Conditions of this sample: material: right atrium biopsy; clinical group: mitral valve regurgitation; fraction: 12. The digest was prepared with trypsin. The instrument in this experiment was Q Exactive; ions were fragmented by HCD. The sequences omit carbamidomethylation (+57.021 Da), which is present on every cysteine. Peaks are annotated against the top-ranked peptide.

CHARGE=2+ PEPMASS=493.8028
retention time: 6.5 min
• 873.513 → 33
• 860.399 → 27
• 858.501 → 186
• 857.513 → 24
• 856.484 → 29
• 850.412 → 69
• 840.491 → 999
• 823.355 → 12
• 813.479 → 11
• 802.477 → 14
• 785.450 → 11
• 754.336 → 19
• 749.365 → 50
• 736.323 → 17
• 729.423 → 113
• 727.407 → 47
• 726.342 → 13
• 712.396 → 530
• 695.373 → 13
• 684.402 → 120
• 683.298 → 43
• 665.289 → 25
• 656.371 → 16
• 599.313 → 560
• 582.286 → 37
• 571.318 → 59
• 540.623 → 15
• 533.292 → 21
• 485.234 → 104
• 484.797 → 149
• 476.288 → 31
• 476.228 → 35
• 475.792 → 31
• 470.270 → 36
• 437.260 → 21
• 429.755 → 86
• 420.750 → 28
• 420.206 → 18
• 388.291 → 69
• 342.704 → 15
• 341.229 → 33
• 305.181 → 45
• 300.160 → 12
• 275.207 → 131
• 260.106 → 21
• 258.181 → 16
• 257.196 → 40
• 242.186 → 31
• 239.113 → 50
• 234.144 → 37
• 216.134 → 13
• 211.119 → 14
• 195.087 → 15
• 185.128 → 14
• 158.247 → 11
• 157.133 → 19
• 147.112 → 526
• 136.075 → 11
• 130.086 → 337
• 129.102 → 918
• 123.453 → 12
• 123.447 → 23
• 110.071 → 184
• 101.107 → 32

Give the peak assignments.
- 147.112: y1
- 275.207: y2
- 388.291: y3
- 802.477: y6
- 873.513: y7
- 437.260: y7²⁺
- 185.128: b2
- 341.229: b3
- 470.270: b4
- 599.313: b5
- 300.160: b5²⁺
- 712.396: b6
- 840.491: b7
- 420.750: b7²⁺
- 129.102: y1-H2O
- 130.086: y1-NH3
- 257.196: y2-H2O
- 258.181: y2-NH3
- 785.450: y6-NH3
- 856.484: y7-NH3
- 582.286: b5-NH3
- 695.373: b6-NH3
- 157.133: a2
- 571.318: a5
- 684.402: a6
- 484.797: prec-H2O²⁺
- 242.186: internal IK
- 101.107: immonium K

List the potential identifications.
{"IAREEIKK": "99%"}

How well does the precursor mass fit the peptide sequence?
The m/z should be 493.8033 in theory, so the error is -1.0 ppm.